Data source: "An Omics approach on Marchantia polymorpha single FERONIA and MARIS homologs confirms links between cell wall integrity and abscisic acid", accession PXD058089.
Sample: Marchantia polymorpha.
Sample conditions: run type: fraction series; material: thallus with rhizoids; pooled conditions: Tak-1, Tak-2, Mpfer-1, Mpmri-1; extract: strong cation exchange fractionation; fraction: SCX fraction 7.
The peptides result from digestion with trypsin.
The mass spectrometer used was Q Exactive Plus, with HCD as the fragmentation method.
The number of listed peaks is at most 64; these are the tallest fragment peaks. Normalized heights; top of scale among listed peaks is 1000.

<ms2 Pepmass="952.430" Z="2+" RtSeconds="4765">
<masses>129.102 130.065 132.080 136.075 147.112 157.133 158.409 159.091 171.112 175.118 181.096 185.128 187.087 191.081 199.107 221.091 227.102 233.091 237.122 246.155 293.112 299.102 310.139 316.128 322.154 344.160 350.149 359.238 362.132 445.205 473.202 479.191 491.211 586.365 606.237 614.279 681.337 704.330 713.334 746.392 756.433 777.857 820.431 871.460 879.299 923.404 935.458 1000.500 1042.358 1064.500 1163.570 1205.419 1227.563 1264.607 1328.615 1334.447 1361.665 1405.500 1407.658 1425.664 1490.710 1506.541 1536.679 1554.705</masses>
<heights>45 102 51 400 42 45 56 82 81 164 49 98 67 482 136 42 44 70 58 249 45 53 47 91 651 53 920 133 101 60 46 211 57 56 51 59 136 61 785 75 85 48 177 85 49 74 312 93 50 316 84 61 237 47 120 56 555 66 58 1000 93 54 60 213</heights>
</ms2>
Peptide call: YWEPTYEDSM(ox)NLIAR
Match probability: 0.99
Molecular formula: C85H122N20O28S
Monoisotopic mass: 1902.8458 Da
Intensity explained: 81%
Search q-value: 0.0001
Order not fixed by the main ion series: Y1-W2, S9-M10, N11-L12
Fragment ions: 136.075: immonium Y | 157.133: int IA-CO | 159.091: immonium W | 171.112: int PT-CO | 175.118: y1+ | 181.096: int PT-H2O | 185.128: int IA | 199.107: int PT | 227.102: int EP | 246.155: y2+ | 293.112: int YE | 316.128: int WE | 322.154: a2+ | 350.149: b2+ | 359.238: y3+ | 479.191: b3+ | 491.211: int EPTY | 586.365: y5+ | 606.237: int PTYED | 614.279: y10++ | 681.337: y12-CH4SO++ | 704.330: y12-H2O++ | 713.334: y12++ | 756.433: y7-CH4SO+ | 777.857: y13++ | 820.431: y7+ | 871.460: y8-CH4SO+ | 935.458: y8+ | 1000.500: y9-CH4SO+ | 1064.500: y9+ | 1163.570: y10-CH4SO+ | 1227.563: y10+ | 1264.607: y11-CH4SO+ | 1328.615: y11+ | 1361.665: y12-CH4SO+ | 1407.658: y12-H2O+ | 1425.664: y12+ | 1490.710: y13-CH4SO+ | 1554.705: y13+